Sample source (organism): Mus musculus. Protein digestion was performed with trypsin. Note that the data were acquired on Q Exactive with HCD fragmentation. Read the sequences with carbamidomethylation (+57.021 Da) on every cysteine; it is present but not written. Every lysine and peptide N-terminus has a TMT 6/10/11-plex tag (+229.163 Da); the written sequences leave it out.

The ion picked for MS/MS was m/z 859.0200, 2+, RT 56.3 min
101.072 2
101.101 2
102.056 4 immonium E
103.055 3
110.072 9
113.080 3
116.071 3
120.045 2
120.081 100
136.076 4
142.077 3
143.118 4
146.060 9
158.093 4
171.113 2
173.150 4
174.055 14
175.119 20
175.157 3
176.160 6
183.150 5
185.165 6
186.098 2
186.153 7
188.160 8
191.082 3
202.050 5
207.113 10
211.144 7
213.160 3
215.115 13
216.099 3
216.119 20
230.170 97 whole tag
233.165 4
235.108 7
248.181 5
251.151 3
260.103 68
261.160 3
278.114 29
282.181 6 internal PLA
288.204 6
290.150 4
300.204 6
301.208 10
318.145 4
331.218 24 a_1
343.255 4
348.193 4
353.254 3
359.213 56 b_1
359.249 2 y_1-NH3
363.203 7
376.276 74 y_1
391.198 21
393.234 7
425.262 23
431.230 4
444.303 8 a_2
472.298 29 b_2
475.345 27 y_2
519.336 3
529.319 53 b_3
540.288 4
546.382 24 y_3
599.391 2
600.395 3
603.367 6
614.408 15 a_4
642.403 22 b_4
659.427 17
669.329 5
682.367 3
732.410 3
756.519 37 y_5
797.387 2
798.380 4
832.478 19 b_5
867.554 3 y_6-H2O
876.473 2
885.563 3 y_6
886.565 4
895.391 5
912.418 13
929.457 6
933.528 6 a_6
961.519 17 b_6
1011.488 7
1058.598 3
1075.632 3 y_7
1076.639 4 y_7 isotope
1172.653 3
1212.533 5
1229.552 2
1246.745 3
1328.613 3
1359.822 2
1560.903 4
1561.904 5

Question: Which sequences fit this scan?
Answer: ELGIW[Trp->Kynurenin]EPLAVK - 0.90

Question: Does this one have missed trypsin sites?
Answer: None.

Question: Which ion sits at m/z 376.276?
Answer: The peak at m/z 376.276 is the ion y_1, which here means the last residue (K), charge 1+.

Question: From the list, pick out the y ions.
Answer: y1, y2, y3, y5, y6 and y7.

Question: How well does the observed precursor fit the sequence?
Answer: Error in ppm: +1.6 (calculated m/z 859.0187).